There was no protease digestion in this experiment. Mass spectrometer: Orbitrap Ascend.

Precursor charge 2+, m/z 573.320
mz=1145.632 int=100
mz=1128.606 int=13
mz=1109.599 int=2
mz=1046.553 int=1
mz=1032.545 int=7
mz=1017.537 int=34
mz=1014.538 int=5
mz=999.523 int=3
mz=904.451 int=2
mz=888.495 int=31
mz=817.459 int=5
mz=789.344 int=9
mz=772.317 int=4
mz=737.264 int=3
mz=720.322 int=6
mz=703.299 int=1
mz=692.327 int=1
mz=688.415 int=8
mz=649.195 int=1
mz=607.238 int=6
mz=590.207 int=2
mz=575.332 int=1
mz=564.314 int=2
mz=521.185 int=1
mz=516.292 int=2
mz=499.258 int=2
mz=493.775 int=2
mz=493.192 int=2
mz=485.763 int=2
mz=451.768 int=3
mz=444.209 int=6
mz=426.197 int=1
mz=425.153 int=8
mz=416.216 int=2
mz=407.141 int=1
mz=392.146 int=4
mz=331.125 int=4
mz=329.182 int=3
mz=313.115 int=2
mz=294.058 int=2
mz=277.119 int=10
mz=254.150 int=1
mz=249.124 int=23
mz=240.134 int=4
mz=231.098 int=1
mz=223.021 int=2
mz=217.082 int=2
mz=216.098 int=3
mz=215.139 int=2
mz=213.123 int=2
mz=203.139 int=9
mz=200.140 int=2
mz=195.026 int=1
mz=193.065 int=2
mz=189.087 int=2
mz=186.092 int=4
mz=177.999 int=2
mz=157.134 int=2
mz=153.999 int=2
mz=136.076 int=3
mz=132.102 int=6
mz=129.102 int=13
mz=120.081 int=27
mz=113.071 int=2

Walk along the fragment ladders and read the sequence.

For precursor m/z 573.320 and charge 2+: neutral mass 1144.625 Da.

y series from the C-terminal end, starting value H2O + H+ (19.018):
y1 132.102: +113.084 = L/I
y ion 575.332: +443.230 = an unread stretch
y ion 688.415: +113.083 = L/I
y ion 817.459: +129.044 = E
y ion 888.495: +71.036 = A
y ion 1017.537: +129.042 = E
Step from the final y ion to the whole peptide (MH+): 128.10 = K

Here is the b series, read from the N-terminus and starting from a proton (1.007):
b ion 329.182: +328.175 = an unread stretch
b ion 1014.538: +685.356 = an unread stretch
The last b ion falls 113.08 short of MH+ minus water, which corresponds to L/I

Sequence with mass gaps: KEAEL{443.230}L. Read L as L or I.

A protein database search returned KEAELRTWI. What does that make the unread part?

443.230 Da is RTW, whose residues add up to 443.228.
Whole peptide: calculated 1144.624 Da, measured 1144.625.

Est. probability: 99%
Marked peaks: y(1) 132.102; b(2)-18 240.134; b(3) 329.182; b(8)-17(2+) 499.258; precursor-18(2+) 564.314; y(4) 575.332; y(5) 688.415; y(6) 817.459; y(7) 888.495; y(8)-18 999.523; b(8) 1014.538; y(8) 1017.537; precursor 1145.632